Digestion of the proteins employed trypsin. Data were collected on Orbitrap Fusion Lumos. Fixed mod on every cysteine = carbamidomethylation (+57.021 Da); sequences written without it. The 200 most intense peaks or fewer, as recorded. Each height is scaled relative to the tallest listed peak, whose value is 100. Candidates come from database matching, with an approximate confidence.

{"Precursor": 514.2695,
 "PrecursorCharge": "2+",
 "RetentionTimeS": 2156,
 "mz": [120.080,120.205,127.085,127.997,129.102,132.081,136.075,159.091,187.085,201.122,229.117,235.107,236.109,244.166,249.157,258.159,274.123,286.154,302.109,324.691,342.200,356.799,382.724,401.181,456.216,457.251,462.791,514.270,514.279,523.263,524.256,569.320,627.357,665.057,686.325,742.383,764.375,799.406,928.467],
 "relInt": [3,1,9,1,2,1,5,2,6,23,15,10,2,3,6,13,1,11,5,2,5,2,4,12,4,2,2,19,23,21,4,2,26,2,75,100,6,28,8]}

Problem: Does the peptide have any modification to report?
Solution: Nope.

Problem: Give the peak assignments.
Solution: y4 457.251, y6 +IG 627.357, y7 +D 742.383, y8 +W 928.467, b2 +VW 286.154, b3 +D 401.181, a2 258.159, precursor++ 514.270, internal DI-CO 201.122, internal DI 229.117, immonium W 159.091

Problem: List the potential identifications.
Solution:
- VWDIGGQPR (0.98)

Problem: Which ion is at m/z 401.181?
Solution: m/z 401.181 is assigned as b3, that is, the first 3 residues (VWD), charge 1+.

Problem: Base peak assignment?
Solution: That's y7 at m/z 742.383, in other words the last 7 residues (DIGGQPR), charge 1+.

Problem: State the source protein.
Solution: ADP-ribosylation factor-like protein 8 (Arl8, Q9VHV5), residues 69 to 77.

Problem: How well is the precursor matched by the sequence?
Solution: Calc. m/z 514.2696, error -0.2 ppm.